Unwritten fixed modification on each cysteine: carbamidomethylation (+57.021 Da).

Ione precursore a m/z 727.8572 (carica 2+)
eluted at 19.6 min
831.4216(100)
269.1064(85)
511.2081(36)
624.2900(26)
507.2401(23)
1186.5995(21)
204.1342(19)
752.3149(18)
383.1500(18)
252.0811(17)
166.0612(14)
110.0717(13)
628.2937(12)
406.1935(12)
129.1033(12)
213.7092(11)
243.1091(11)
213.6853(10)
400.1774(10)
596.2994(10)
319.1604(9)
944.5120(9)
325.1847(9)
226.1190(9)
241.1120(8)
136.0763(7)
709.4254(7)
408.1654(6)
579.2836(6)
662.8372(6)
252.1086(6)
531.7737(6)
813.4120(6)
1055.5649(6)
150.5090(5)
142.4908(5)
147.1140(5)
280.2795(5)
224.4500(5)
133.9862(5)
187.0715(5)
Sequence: MHNQIPQVTSDGK
Est. probability: 99%
Modifications: none; Formula: C60H99N19O21S; Monoisotopic mass: 1453.6984 Da; Bonds covered: 9 of 12; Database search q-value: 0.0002; From protein: ATP-dependent RNA helicase DDX1 (DDX1, Q92499); Organism: Homo sapiens; Residues whose order the peaks leave open: M1-H2, P6-V8
Interpreted peaks: 110.07 = immonium H, 129.10 = y1-18, 147.11 = y1, 204.13 = y2, 226.12 = int. PQ, 241.11 = a2, 243.11 = int. NQ, 252.11 = int. HN, 269.11 = b2, 319.16 = y3, 325.18 = int. PQV, 383.15 = b3, 406.19 = y4, 507.24 = y5, 511.21 = b4, 596.30 = a5, 624.29 = b5, 628.29 = int. PQVTSD, 813.41 = y8-18, 831.42 = y8, 944.51 = y9, 1186.60 = y11

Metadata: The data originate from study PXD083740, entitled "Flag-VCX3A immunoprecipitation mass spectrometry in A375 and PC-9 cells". The sample material stems from Homo sapiens. Experimental condition: material: nuclear extract; genotype: doxycycline-inducible 3xFlag-VCX3A; extract: anti-Flag immunoprecipitate. Proteins were cut into peptides with trypsin. Acquisition: HCD on Q Exactive HF.